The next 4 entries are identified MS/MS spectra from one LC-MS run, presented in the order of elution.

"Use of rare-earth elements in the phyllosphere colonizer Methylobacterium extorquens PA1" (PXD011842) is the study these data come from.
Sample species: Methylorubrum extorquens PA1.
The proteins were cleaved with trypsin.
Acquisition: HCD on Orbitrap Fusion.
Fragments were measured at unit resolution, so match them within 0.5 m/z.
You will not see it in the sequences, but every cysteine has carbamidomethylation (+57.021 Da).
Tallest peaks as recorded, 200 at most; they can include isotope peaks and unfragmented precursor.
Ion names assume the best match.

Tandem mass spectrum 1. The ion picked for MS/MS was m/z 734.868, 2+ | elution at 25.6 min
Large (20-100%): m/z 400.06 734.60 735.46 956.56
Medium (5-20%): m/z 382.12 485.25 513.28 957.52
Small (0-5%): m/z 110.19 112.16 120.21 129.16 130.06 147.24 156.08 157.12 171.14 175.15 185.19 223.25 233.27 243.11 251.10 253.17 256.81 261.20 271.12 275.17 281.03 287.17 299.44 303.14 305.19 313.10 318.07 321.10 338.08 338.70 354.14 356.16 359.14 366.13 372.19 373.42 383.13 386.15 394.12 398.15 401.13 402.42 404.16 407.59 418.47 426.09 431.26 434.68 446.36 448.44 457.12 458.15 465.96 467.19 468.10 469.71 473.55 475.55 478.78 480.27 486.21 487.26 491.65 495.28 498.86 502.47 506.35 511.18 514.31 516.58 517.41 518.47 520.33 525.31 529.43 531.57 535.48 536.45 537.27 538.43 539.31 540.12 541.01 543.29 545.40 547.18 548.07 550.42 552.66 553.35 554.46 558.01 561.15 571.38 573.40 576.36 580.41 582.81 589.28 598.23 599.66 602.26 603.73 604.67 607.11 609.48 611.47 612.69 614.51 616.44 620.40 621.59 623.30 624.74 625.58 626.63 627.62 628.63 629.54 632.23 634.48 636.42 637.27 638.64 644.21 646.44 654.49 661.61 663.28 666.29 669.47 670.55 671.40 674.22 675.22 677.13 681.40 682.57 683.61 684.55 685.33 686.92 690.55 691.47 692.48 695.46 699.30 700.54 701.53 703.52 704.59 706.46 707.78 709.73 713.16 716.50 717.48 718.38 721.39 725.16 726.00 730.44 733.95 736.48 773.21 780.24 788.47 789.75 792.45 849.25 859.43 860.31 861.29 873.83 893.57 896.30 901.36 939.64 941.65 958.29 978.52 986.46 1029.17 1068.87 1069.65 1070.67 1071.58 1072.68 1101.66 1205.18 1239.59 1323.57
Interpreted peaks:
175.15 → y1
372.19 → a3
382.12 → b3-H2O
383.13 → b3-H2O M+1
400.06 → b3
401.13 → b3 M+1
431.26 → y3
485.25 → a4 or y4-NH3
495.28 → b4-H2O
513.28 → b4
514.31 → b4 M+1
573.40 → y5
681.40 → b6
701.53 → y6
788.47 → y7
956.56 → y9
957.52 → y9 M+1
1069.65 → y10
1070.67 → y10 M+1
Candidate sequences:
1. FDHLPASQAAQQR | 99%
Backbone bonds with an ion: 7 of 12; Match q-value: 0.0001

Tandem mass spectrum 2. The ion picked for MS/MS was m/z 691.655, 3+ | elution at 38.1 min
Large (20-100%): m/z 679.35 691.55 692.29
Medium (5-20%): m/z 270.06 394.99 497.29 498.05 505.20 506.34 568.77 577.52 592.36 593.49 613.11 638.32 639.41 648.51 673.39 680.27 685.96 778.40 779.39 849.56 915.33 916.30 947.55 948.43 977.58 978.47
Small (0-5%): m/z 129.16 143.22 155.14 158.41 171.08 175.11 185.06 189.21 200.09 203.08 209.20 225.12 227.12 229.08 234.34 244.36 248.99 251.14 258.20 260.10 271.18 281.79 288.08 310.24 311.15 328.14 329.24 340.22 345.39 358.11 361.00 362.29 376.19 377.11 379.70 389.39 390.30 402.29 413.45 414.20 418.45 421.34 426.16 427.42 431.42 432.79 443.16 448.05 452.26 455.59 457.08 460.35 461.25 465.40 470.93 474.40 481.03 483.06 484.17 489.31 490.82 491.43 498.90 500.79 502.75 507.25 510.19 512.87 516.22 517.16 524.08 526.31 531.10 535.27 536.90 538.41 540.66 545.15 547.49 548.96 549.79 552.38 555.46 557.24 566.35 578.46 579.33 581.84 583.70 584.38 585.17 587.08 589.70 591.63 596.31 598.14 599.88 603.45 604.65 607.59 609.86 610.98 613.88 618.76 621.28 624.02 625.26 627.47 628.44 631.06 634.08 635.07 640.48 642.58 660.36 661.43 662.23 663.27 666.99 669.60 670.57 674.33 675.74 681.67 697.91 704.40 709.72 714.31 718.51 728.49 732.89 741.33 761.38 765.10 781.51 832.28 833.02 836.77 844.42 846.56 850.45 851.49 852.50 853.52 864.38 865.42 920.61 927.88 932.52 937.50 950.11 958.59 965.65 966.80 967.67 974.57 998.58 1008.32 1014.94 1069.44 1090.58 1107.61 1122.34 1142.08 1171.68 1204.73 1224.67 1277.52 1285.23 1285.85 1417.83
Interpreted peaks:
175.11 → y1
251.14 → b2
288.08 → y2
394.99 → b4
505.20 → y4
506.34 → y4 M+1
577.52 → b11++
592.36 → y5
593.49 → y5 M+1
613.11 → b12++
638.32 → b6
648.51 → b13++
662.23 → y6-NH3
663.27 → y6-NH3 M+1
679.35 → y6
680.27 → y6 M+1
685.96 → precursor-H2O+++
778.40 → y7
779.39 → y7 M+1
849.56 → y8
850.45 → y8 M+1
864.38 → b8
865.42 → b8 M+1
920.61 → y9
947.55 → b9-H2O
948.43 → b9-NH3
950.11 → b19++
977.58 → y10
Candidate sequences:
1. IHGSNEPETMGAAVSSGCIR | 99%
Backbone bonds with an ion: 13 of 19; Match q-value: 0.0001

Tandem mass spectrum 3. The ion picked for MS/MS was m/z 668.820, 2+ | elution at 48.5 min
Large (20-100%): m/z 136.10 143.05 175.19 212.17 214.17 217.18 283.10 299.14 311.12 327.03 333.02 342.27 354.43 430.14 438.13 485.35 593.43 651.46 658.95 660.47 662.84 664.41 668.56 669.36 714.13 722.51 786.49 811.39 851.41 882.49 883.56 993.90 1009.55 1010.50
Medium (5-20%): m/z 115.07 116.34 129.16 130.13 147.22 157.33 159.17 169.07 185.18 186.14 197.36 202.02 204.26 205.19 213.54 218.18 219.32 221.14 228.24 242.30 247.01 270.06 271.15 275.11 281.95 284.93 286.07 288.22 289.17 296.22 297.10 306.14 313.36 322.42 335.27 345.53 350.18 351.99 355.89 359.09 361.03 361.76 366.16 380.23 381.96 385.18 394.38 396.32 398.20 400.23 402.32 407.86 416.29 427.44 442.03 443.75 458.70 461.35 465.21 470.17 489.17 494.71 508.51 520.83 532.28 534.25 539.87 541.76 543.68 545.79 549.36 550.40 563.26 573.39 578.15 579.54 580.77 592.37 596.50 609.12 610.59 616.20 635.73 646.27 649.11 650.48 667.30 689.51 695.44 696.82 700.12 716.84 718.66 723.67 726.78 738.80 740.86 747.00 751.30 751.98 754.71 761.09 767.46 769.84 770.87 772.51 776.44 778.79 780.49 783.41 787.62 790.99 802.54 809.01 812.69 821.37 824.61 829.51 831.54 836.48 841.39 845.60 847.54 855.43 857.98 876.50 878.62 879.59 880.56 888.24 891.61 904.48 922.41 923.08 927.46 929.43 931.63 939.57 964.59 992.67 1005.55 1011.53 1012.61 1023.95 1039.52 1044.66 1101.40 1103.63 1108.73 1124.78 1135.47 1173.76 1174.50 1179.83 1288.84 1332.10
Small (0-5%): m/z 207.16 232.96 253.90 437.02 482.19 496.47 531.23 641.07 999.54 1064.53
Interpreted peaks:
115.07 → a2
143.05 → b2
175.19 → y1
214.17 → b3
327.03 → b4
335.27 → y2
593.43 → y4
646.27 → y5-H2O
664.41 → y5
811.39 → y6
855.43 → b9-H2O
882.49 → y7
883.56 → y7 M+1
Candidate sequences:
1. AAALQAFAEECR | 99%
Backbone bonds with an ion: 9 of 11; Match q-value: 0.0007

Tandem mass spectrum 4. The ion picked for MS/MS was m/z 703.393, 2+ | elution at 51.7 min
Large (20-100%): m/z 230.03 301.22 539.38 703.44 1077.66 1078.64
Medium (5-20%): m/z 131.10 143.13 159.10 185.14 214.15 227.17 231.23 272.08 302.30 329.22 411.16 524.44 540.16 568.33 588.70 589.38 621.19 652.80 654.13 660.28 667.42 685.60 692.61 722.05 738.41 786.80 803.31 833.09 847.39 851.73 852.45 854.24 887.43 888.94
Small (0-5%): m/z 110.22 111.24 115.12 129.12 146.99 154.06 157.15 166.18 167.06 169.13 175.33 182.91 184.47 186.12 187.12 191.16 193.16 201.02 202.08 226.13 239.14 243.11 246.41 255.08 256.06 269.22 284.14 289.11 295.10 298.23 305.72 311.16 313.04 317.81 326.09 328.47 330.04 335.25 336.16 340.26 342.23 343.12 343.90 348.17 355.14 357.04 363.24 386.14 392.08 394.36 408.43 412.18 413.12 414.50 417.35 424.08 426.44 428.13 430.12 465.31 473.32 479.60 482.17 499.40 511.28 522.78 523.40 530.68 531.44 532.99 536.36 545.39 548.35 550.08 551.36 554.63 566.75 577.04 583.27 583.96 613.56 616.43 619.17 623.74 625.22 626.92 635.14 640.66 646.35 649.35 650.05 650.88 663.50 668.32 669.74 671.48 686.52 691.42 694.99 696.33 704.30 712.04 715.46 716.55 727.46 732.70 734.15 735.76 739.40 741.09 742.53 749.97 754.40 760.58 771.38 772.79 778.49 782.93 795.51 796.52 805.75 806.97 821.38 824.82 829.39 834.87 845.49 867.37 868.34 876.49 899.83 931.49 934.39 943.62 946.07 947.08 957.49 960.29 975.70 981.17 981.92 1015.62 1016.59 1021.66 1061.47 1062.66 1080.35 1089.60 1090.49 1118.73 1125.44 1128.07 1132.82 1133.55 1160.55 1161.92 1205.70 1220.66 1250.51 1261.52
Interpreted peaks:
131.10 → a2
159.10 → b2
230.03 → b3
301.22 → a4
311.16 → b4-H2O
329.22 → b4
539.38 → y5
667.42 → y6
738.41 → y7
851.73 → y8
1077.66 → y10
1078.64 → y10 M+1
Candidate sequences:
1. SAAVPELAQPVAPR | 99%
Backbone bonds with an ion: 7 of 13; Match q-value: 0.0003